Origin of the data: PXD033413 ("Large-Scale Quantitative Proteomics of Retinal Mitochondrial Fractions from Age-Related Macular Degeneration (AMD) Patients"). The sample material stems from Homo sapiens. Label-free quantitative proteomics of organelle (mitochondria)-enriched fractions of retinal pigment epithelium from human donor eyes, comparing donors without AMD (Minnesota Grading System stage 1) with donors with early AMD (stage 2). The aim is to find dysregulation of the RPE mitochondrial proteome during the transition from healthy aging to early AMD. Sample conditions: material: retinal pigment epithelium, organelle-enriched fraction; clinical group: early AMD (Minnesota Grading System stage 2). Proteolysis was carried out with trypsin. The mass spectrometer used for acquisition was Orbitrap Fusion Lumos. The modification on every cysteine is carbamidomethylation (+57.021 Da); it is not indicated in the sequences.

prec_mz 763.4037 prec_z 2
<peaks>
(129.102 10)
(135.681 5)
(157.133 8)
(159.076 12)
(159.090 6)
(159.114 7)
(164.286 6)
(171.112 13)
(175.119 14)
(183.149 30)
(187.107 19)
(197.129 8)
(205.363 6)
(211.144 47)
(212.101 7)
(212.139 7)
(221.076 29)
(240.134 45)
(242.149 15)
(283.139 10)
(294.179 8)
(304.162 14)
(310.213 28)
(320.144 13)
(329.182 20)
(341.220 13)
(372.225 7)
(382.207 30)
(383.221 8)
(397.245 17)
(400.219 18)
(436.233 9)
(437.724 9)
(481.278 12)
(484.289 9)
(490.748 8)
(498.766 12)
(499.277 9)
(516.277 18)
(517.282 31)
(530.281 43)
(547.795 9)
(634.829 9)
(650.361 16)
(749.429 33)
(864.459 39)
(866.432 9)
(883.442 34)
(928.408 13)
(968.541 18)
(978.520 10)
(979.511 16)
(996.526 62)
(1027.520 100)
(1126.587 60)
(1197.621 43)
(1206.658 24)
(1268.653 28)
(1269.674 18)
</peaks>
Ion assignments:
b_2: 159.076
internal-VA: 171.112
y_1: 175.119
b_3-H2O: 240.134
internal-VAA: 242.149
b_4: 329.182
internal-VAAV: 341.220
a_5: 372.225
b_5-H2O: 382.207
b_5: 400.219
y_3: 436.233
b_6-H2O: 481.278
y_11^2: 634.829
y_5: 650.361
y_6: 749.429
y_7: 864.459
y_8: 1027.520
y_9: 1126.587
y_10: 1197.621
y_11: 1268.653
Matches:
1. GTVAAVYDVTLNFR (almost certain)
Calculated mass: 1524.7936 Da
Error: -0.5 ppm
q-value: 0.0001
Protein match: 1-acyl-sn-glycerol-3-phosphate acyltransferase gamma (AGPAT3, Q9NRZ7)
Protein's organism: Homo sapiens
Neutral mass: 1524.793 Da
Order taken from the database: G1-T2, T10-L11, N12-F13